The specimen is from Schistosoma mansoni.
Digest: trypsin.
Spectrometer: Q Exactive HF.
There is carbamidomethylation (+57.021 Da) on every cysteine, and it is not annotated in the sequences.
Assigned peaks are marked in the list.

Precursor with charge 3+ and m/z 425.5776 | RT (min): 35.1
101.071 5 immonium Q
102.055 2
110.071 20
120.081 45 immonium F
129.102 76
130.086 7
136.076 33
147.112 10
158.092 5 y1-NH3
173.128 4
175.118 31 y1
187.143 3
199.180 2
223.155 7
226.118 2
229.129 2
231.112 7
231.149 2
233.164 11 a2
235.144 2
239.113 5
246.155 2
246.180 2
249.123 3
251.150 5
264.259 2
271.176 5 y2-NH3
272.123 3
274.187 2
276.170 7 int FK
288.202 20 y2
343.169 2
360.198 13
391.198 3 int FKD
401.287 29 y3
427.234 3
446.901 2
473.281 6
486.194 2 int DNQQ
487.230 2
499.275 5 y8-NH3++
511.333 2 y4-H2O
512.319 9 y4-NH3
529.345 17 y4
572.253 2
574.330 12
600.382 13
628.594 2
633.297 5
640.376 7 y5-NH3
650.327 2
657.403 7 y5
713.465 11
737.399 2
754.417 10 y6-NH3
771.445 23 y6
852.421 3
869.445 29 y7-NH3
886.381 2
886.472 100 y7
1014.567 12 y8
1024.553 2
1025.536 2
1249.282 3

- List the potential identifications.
  IFKDNQQIIR
Assignment confidence: 0.99

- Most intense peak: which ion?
  Identity of m/z 886.472: y7 - the last 7 residues (DNQQIIR), charge 1+.

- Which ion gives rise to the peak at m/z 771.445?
  What appears at m/z 771.445 is y6, namely the last 6 residues (NQQIIR), charge 1+.

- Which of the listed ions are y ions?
  y1, y2, y3, y4, y5, y6, y7 and y8.

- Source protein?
  cAMP-dependent protein kinase type II regulatory subunit (G4LV34), residues 261 to 270.